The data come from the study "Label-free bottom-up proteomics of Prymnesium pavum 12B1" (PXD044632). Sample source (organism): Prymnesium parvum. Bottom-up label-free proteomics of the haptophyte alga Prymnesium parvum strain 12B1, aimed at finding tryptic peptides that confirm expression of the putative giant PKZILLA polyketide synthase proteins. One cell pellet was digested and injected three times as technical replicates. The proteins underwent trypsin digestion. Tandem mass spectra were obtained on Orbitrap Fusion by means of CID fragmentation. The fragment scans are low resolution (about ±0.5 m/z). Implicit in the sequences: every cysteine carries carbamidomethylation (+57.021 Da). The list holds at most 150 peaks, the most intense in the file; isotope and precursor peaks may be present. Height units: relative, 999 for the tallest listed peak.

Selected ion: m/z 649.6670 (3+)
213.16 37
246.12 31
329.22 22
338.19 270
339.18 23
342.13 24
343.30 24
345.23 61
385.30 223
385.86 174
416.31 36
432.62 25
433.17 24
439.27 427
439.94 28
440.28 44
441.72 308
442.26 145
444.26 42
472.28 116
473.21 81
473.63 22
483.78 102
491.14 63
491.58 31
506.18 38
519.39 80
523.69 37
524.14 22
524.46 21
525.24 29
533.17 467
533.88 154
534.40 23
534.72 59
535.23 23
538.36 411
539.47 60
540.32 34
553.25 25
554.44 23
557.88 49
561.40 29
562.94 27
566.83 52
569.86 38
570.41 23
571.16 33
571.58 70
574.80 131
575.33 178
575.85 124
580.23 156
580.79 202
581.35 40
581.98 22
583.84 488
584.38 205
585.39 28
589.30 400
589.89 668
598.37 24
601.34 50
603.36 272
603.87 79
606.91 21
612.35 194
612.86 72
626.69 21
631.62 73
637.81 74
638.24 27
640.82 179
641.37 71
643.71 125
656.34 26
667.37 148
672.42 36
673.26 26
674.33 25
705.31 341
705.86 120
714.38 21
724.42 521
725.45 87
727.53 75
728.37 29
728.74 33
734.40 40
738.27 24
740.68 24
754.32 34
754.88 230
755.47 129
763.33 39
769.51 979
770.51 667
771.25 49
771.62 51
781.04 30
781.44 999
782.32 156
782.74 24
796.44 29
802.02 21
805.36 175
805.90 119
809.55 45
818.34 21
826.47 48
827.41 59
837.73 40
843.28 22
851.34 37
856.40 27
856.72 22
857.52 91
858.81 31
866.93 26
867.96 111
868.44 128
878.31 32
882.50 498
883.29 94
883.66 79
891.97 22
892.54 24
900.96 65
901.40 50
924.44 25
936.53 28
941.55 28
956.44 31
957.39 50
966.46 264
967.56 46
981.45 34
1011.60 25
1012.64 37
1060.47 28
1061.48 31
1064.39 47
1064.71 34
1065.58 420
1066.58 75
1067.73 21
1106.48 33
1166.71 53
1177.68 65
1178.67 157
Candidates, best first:
1. VLVGHPAYEVTGGEVTYR - 0.99
Modifications: none | Theoretical neutral mass: 1945.9898 Da | Precursor error: -5.4 ppm | Matched intensity: 46% | Bond coverage: 10 of 17 | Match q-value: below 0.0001 | Protein match: ABC transporter domain-containing protein (AB1Y20_015741, A0AB34K1U0) | Protein's organism: Prymnesium parvum
Fragment annotation: b(2) 213.16; y(2) 338.19; y(3) 439.27; y(8) 2+ 441.72; b(9) 2+ 483.78; b(10) 2+ 533.17; y(4) 538.36; y(4) isotope 539.47; b(11)-H2O 2+ 574.80; b(11) 2+ 583.84; b(6) 603.36; b(12) 2+ 612.35; b(13) 2+ 640.82; parent-H2O 3+ 643.71; y(5) 667.37; b(14) 2+ 705.31; y(6) 724.42; y(6) isotope 725.45; b(15) 2+ 754.88; y(7) 781.44; y(7) isotope 782.32; b(16) 2+ 805.36; y(16) 2+ 867.96; y(8) 882.50; b(9) 966.46; b(9) isotope 967.56; y(9) 981.45; b(10) 1065.58; b(10) isotope 1066.58; b(11) 1166.71